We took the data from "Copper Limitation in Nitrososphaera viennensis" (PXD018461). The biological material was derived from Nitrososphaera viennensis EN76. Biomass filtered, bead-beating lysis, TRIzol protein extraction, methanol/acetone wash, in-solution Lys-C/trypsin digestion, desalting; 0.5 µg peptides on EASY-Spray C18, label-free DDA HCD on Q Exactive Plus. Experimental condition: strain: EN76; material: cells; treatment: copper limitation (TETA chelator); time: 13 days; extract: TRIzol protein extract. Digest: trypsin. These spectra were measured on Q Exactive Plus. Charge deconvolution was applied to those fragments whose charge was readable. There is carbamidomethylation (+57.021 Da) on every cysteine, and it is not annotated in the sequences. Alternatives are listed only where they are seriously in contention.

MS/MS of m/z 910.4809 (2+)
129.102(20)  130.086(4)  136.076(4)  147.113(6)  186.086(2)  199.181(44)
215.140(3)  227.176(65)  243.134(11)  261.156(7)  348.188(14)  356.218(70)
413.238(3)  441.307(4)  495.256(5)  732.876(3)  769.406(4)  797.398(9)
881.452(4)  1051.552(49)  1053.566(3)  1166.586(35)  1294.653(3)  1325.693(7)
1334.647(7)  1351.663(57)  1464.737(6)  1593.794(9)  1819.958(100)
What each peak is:
  147.113 y1 +K
  261.156 y2 +N
  348.188 y3 +S
  495.256 y4 +F
  881.452 y7 +RTE
  1051.552 y9 +GI
  1166.586 y10 +N[Deamidated]
  1294.653 y11 +Q
  1351.663 y12 +G
  1464.737 y13 +I
  732.876 y13++
  1593.794 y14 +E
  797.398 y14++
  227.176 b2 +IL
  356.218 b3 +E
  769.406 b7
  1325.693 b12
  129.102 y1-H2O
  130.086 y1-NH3
  1334.647 y12-NH3
  199.181 a2
  1819.958 p
  186.086 GQ internal
  215.140 LE-CO internal
  243.134 LE internal
  413.238 LEIG internal
Likeliest peptide: ILEIGQN[Deamidated]GIRTEFSNK
Certainty: 99%
Lower-ranked matches: none in contention
Molecular formula: C79H130N22O27 | Calculated mass: 1818.9476 Da | Mass error: -0.2 ppm | Share of listed intensity explained: 98% | Backbone bonds with an ion: 11 of 15 | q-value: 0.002 | Taxon: Nitrososphaera viennensis | Neutral mass: 1818.947 Da | Stretches of unproven order: G8-I9, R10-E12